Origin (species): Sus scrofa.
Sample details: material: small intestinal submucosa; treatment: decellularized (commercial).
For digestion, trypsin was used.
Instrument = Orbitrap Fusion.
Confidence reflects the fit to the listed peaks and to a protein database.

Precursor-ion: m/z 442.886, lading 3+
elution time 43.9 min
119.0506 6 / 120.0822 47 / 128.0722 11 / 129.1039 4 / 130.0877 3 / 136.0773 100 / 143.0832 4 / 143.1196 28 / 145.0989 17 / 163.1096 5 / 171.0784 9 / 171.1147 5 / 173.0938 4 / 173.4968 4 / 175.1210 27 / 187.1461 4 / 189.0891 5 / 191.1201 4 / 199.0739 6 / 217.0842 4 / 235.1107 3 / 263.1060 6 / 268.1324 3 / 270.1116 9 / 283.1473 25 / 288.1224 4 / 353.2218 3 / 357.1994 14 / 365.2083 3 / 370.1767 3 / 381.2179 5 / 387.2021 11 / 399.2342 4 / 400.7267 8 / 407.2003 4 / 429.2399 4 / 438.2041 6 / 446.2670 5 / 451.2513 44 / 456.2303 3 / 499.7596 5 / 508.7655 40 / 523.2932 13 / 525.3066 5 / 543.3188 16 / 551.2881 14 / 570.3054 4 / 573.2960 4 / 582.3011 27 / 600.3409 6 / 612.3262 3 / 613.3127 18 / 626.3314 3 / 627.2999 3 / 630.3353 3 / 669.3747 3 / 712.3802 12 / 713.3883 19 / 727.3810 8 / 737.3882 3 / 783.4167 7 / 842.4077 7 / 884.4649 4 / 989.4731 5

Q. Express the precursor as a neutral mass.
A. It is 1325.636 Da, since (m/z − 1.00728) × 3 gives that value.

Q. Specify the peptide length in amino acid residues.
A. The peptide is 11 residues long.

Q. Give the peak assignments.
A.
- y1, 175.1210
- y3, 387.2021
- y5, 630.3353
- y6(2+), 365.2083
- y7(2+), 400.7267
- y8(2+), 451.2513
- y9(2+), 508.7655
- y10(2+), 582.3011
- y3-NH3, 370.1767
- y5-H2O, 612.3262
- y5-NH3, 613.3127
- y6-NH3, 712.3802
- y7-NH3, 783.4167
- y8-NH3, 884.4649
- y9-H2O(2+), 499.7596
- y10-H2O(2+), 573.2960
- a2, 283.1473
- internal-AV-CO, 143.1196
- internal-TA-CO, 145.0989
- internal-AV, 171.1147
- internal-TA, 173.0938
- internal-DT-CO, 189.0891
- internal-DT-H2O, 199.0739
- internal-DT, 217.0842
- internal-FD-CO, 235.1107
- internal-FD, 263.1060
- internal-DTA-H2O, 270.1116
- internal-DTA, 288.1224
- F immonium, 120.0822
- Y immonium, 136.0773

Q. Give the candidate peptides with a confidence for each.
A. YFDTAVSRPDR
Chance of being right: 0.99
Alternatives: none in contention

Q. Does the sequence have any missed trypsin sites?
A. No site was missed.

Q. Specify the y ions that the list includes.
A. y1, y3, y5, y6, y7, y8, y9 and y10.